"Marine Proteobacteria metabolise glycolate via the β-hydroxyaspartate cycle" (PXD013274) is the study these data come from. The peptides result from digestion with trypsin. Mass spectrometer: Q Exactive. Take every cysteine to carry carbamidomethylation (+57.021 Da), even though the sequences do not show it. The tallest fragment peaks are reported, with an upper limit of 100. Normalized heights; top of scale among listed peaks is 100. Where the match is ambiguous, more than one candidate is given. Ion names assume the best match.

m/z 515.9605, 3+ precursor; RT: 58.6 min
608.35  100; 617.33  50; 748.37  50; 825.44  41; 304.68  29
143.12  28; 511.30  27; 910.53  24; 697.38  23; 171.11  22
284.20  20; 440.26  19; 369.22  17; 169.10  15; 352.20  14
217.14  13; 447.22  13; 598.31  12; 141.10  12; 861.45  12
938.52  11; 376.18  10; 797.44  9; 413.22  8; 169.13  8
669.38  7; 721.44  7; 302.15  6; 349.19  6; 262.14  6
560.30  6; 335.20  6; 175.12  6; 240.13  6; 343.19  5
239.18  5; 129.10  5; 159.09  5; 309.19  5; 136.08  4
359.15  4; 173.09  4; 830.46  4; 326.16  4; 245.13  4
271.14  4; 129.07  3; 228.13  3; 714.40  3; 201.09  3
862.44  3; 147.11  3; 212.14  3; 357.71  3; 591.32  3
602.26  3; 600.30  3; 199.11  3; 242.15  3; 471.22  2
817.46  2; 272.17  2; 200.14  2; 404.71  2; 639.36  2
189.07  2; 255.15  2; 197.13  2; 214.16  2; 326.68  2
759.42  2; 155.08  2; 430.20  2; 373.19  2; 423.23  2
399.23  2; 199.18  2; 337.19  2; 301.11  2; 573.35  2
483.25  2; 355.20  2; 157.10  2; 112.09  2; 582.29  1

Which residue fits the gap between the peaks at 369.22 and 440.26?
Measured gap 71.04 versus residue mass 71.04: a match to alanine (A).

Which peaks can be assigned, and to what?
{"175.12": "y1 +R", "272.17": "y2 +P", "369.22": "y3 +P", "440.26": "y4 +A", "511.30": "y5 +A", "608.35": "y6 +P", "304.68": "y6 2+", "721.44": "y7 +L", "343.19": "b2 +WR", "598.31": "b5 +PTG", "697.38": "b6 +V", "349.19": "b6 2+", "825.44": "b7 +Q", "413.22": "b7 2+", "938.52": "b8 +L", "255.15": "y2-NH3", "352.20": "y3-NH3", "423.23": "y4-NH3", "591.32": "y6-NH3", "326.16": "b2-NH3", "262.14": "b4-H2O 2+", "404.71": "b7-NH3 2+", "669.38": "a6", "797.44": "a7", "910.53": "a8", "129.10": "int. GV-CO", "141.10": "int. PA-CO", "157.10": "int. GV", "169.10": "int. PA", "199.11": "int. PT", "200.14": "int. VQ-CO", "214.16": "int. QL-CO", "228.13": "int. VQ", "240.13": "int. PAA", "242.15": "int. QL", "337.19": "int. PAAP", "355.20": "int. PTGV", "483.25": "int. PTGVQ", "112.09": "Imm-R-NH3", "159.09": "Imm-W"}

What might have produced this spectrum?
1. WRPTGVQLPAAPPR	99%
Probably co-isolated: GLIMGLANDK (2+), giving y1 147.11, b2 171.11, b3 284.20, y3 376.18, y4 447.22, y5 560.30, y6 617.33, y7 748.37, y8 861.45